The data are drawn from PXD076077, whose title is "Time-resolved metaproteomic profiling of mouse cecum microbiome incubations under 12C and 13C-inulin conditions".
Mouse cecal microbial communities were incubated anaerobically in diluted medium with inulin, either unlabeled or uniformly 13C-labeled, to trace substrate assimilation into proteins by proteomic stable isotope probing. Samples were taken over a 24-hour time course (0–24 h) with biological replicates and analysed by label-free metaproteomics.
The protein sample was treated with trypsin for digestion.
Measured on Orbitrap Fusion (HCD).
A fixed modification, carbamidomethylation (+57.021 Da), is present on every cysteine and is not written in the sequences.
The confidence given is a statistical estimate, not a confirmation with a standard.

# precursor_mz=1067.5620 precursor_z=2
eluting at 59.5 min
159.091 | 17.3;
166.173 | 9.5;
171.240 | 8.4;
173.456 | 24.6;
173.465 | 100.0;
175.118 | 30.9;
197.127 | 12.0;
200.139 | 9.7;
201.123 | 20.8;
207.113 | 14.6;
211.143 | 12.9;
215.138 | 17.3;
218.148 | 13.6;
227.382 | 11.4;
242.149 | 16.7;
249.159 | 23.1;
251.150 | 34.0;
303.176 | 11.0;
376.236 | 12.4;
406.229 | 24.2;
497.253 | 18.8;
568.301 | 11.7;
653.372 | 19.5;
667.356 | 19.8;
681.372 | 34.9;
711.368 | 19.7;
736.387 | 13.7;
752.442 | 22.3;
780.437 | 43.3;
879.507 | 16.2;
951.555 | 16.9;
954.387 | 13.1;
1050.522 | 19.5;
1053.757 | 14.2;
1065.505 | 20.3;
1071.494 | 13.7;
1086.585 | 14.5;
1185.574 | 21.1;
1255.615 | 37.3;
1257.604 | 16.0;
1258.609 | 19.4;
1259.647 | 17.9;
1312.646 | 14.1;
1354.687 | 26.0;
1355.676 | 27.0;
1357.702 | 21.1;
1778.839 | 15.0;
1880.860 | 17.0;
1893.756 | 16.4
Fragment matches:
- 218.148: y2
- 406.229: y4
- 711.368: y7
- 1071.494: y11
- 1255.615: y13
- 1354.687: y14
- 681.372: b6
- 780.437: b7
- 879.507: b8
- 200.139: y2-H2O
- 201.123: y2-NH3
- 653.372: a6
- 752.442: a7
- 497.253: int. PYHV
- 667.356: int. PYHVVA
Ranked matches:
- LGLPYHVVALSTGDASFTSAK | 90%
Modifications: none; Elemental formula: C97H152N24O30; Share of listed intensity explained: 34%; Order not fixed by the main ion series: L1-H6, A9-L10, S11-D14, A15-F17, T18-S19, A20-K21